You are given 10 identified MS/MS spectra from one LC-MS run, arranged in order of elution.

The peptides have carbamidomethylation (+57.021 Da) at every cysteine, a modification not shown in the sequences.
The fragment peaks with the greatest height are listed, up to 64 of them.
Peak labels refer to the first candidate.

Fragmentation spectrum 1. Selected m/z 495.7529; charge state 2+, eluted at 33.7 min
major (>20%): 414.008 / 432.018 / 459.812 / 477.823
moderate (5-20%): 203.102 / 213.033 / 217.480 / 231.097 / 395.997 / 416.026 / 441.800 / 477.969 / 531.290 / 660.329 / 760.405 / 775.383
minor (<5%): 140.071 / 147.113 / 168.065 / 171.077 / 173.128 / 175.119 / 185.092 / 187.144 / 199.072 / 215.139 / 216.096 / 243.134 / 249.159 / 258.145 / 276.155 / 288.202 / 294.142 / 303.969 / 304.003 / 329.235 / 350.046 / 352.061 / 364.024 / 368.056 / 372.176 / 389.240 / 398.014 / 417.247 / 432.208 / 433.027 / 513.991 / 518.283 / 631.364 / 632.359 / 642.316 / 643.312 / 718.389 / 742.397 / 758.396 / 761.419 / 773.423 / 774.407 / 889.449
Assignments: y1 +K = 147.113, y2 +E = 276.155, y3 +I = 389.240, y4 +E = 518.283, y5 +L = 631.364, y6 +E = 760.405, y7 +E = 889.449, b2 +TE = 231.097, y2-18 = 258.145, y6-18 = 742.397, a2 = 203.102
Putative IDs:
1. TEELEIEK, probability 0.90
Molecular formula: C42H71N9O18 | Bonds covered: 7 of 7 | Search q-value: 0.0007 | Organism: Danio rerio

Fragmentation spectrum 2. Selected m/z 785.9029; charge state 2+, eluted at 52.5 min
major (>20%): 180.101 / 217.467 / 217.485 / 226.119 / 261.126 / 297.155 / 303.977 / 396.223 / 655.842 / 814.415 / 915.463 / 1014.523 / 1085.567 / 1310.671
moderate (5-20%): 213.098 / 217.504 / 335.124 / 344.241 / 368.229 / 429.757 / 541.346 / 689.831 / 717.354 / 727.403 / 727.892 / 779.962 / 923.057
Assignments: y7 = 717.354, y8 +P = 814.415, y9 +T = 915.463, y10 +V = 1014.523, y11 +A = 1085.567, y13 +PQ = 1310.671, y13^2 = 655.842, b2 +LM(+15.99) = 261.126, internal PQ = 226.119, internal PQA = 297.155, internal PQAV = 396.223
Putative IDs:
1. LM(+15.99)PQAVTPGGPVEMK, probability 0.90
Molecular formula: C68H115N17O21S2 | Bonds covered: 6 of 14 | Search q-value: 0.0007 | Organism: Danio rerio

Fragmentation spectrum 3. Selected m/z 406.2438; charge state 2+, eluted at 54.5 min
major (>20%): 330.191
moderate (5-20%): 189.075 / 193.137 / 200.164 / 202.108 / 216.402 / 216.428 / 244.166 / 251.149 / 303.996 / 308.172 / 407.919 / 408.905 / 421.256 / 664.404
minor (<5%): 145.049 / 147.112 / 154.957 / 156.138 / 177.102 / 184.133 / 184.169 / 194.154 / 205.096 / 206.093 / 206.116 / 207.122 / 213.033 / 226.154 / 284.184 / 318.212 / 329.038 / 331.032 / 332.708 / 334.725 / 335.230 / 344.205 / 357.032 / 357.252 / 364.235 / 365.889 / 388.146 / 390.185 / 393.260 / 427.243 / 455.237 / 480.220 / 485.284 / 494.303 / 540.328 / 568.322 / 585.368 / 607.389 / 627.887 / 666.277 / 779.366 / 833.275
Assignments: y1 +K = 147.112, y2 +P = 244.166, y3 +L = 357.252, y4 +H = 494.303, y5 +L = 607.389, y6 +G = 664.404, y6^2 = 332.708, b2 +FG = 205.096, b4 +LH = 455.237, b5 +L = 568.322, y2-18 = 226.154, a2 = 177.102, a4 = 427.243, a5 = 540.328
Putative IDs:
1. FGLHLPK, probability 0.90
Molecular formula: C40H62N10O8 | Bonds covered: 6 of 6 | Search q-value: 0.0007 | Organism: Danio rerio

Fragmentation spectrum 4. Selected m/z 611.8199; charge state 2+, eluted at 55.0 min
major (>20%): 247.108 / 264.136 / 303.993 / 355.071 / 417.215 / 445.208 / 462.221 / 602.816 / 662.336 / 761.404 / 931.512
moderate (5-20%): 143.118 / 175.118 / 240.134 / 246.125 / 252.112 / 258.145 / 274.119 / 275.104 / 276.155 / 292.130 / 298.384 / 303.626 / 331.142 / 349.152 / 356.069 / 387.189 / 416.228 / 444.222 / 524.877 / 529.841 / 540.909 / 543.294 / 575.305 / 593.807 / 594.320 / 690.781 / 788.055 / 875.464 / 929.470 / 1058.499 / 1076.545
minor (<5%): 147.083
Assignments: y2 +EK = 276.155, y4 +GE = 462.221, y5 +I = 575.305, y6 +S = 662.336, y9 +GIV = 931.512, b2 +QY = 292.130, b3 +G = 349.152, y2-18 = 258.145, y3-18 = 387.189, b2-18 = 274.119, b2-17 = 275.104, b3-18 = 331.142, b4-18 = 444.222, b4-17 = 445.208, b5-18 = 543.294, b9-18 = 929.470, a2 = 264.136, precursor-18^2 = 602.816
Putative IDs:
1. QYGIVSIGEEK, probability 0.99
Molecular formula: C54H87N13O19 | Bonds covered: 6 of 10 | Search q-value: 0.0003 | Organism: Danio rerio

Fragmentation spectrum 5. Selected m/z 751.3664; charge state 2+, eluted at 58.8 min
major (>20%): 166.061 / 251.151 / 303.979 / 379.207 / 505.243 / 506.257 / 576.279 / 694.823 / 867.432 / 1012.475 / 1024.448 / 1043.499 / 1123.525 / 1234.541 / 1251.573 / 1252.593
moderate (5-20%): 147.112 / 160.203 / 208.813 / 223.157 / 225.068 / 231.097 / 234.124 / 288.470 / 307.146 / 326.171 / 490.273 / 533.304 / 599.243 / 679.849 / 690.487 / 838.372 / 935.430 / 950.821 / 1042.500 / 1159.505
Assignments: y1 +K = 147.112, y2 +C = 307.146, y4 +PT = 505.243, y5 +A = 576.279, y7 +FD = 838.372, y8 +W = 1024.448, y9 +V = 1123.525, y10 +Q = 1251.573, y11^2 +H = 694.823, b2 +LH = 251.151, b3 +Q = 379.207, y10-17 = 1234.541, a2 = 223.157
Putative IDs:
1. LHQVWFDAPTCK, probability 0.99
Molecular formula: C69H100N18O18S | Bonds covered: 9 of 11 | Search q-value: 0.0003 | Organism: Danio rerio

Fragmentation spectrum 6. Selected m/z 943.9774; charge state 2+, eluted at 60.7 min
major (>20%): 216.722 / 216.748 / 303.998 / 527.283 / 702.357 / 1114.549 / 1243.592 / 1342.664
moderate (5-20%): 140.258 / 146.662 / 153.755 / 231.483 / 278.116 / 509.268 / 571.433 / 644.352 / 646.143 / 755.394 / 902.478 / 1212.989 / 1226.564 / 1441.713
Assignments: y6 = 702.357, y8 +SI = 902.478, y10 +PD = 1114.549, y11 +E = 1243.592, y12 +V = 1342.664, y13 +V = 1441.713, b7 = 644.352, y11-17 = 1226.564, b6-18 = 527.283, b8-18 = 755.394
Putative IDs:
1. TGLSSVVEPDSIPTNTNR, probability 0.90
Molecular formula: C78H131N23O31 | Bonds covered: 6 of 17 | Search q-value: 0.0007 | Organism: Danio rerio

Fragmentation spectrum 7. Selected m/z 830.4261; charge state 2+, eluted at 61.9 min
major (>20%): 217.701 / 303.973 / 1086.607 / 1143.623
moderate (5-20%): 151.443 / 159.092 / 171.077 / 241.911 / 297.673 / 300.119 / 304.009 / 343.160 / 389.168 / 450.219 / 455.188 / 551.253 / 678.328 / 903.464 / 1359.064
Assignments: y4 = 450.219, y6 +DI = 678.328, y10 = 1086.607, y11 +G = 1143.623, b4 = 389.168, b2-18 = 171.077, b3-18 = 300.119
Putative IDs:
1. TSEAQGPVIVDITSDK, probability 0.90
Molecular formula: C70H118N18O28 | Bonds covered: 5 of 15 | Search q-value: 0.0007 | Organism: Danio rerio

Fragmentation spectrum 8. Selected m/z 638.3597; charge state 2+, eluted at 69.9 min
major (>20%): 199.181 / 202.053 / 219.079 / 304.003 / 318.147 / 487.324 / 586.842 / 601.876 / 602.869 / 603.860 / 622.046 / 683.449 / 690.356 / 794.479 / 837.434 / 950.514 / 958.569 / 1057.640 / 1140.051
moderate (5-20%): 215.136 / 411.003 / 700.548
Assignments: y4 = 487.324, y6 +PV = 683.449, y8 +FQ = 958.569, y9 +V = 1057.640, b2 +AM(+15.99) = 219.079, b3 +V = 318.147, y7-17 = 794.479
Putative IDs:
1. AM(+15.99)VFQPVVQLK, probability 0.90
Molecular formula: C59H98N14O15S | Bonds covered: 4 of 10 | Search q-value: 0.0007 | Organism: Danio rerio

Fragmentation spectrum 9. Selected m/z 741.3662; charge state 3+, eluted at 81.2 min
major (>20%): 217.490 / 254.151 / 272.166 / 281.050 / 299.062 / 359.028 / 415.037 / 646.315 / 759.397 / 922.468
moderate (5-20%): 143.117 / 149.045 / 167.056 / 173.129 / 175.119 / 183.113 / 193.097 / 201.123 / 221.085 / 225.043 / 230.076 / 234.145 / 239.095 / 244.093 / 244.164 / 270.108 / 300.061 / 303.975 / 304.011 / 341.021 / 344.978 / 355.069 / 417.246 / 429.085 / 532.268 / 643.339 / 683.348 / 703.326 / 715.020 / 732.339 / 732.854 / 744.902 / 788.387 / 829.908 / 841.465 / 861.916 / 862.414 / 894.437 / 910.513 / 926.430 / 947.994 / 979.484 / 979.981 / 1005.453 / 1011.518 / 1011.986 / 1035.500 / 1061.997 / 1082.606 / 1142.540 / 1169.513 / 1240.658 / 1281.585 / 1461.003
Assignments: y2 +SK = 234.145, y11 = 1169.513, y13^2 +HV = 703.326, y15^2 +LG = 788.387, y16^2 +F = 861.916, y17^2 +E = 926.430, y20^2 +TAV = 1061.997, b2 +VT = 201.123, y16-64^2 = 829.908, y17-64^2 = 894.437, b2-18 = 183.113, b3-18 = 254.151, a2 = 173.129, a3 = 244.164, y16^2 13C = 862.414
Putative IDs:
1. VTAVEFLGHVGGM(+15.99)GIDM(+15.99)EISK, probability 0.90
Molecular formula: C96H156N24O32S2 | Bonds covered: 8 of 20 | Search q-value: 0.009 | Organism: Danio rerio
Probably mixed in: ASEYQLNDSAGYYLNDLER, 3+, precursor 741.01. Ions: y1 = 175.119, y3 = 417.246, y4 = 532.268, y5 = 646.315, y6 = 759.397, y7 = 922.468, y9 = 1142.540

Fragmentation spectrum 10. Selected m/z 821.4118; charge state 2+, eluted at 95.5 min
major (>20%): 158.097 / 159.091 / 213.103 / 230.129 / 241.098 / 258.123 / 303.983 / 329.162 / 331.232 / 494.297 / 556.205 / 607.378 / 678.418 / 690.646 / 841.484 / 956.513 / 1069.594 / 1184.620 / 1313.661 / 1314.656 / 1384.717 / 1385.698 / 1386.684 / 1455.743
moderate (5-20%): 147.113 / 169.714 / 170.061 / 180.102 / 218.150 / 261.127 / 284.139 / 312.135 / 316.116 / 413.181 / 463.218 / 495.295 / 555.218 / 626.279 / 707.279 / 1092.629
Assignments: y1 +K = 147.113, y2 +A = 218.150, y3 +L = 331.232, y4 +Y = 494.297, y5 +I = 607.378, y6 +A = 678.418, y7 +Y = 841.484, y8 +D = 956.513, y9 +I = 1069.594, y10 +D = 1184.620, y11 +E = 1313.661, y12 +A = 1384.717, y13 +A = 1455.743, b2 +WA = 258.123, b3 +A = 329.162, b5-18 = 555.218, a2 = 230.129, internal AED = 316.116, internal IDYA = 463.218, immonium W = 159.091, y11 13C = 1314.656
Putative IDs:
1. WAAEDIDYAIYLAK, probability 0.99
Molecular formula: C78H112N16O23 | Bonds covered: 13 of 13 | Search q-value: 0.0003 | Organism: Danio rerio

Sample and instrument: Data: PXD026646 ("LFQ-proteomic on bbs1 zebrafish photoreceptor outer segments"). The sample material stems from Danio rerio. Outer segments isolated from dissected retinae, sucrose gradient enrichment, iST kit digestion (trypsin), iRT spike-in; nanoLC C18 (M-Class) on Q Exactive HF-X, DDA top20 HCD, label-free quantification. The sample: material: photoreceptor outer segments (retina); genotype: wild type sibling; time: adult, 5 months; extract: sucrose gradient enriched outer segments. Digestion: trypsin. Ion dissociation was performed by HCD.